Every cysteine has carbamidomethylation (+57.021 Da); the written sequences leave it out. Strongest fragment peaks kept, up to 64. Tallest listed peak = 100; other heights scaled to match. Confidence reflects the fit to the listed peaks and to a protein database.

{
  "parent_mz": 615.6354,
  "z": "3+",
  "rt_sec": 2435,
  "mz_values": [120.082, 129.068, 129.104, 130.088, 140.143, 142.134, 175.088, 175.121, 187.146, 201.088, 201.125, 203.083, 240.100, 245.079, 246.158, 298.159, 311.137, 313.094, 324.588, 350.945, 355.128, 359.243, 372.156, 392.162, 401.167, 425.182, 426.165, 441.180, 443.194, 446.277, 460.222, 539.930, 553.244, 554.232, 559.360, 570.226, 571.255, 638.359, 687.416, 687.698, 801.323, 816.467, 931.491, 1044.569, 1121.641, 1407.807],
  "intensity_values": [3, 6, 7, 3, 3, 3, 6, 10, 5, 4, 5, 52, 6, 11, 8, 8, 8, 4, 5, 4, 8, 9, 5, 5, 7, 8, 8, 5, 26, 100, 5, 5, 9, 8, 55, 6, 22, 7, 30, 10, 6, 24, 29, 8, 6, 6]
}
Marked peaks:
| m/z | ion |
|---|---|
| 175.121 | y1 |
| 201.088 | internal-AQ(+0.98) |
| 201.125 | internal-LS |
| 245.079 | internal-Q(+0.98)D |
| 246.158 | y2 |
| 355.128 | b3-NH3 |
| 359.243 | y3 |
| 372.156 | b3 |
| 446.277 | y4 |
| 559.360 | y5 |
| 687.416 | y6 |
| 801.323 | b6 |
| 816.467 | y7 |
| 931.491 | y8 |
| 1044.569 | y9 |
Putative peptide: (+43.01)-QAQ(+0.98)DQWLDEQLSIAR
How sure: low
Next best: (+43.01)-Q(+0.98)AQDQWLDEQLSIAR (low)
The doubt is over which residue is modified.
From protein: Serine/threonine-protein phosphatase CPPED1 (CPPED1, Q9BRF8); Protein positions: 179-193

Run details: The sample under study is from Homo sapiens. Proteins were cut into peptides with trypsin. Fragmentation = HCD.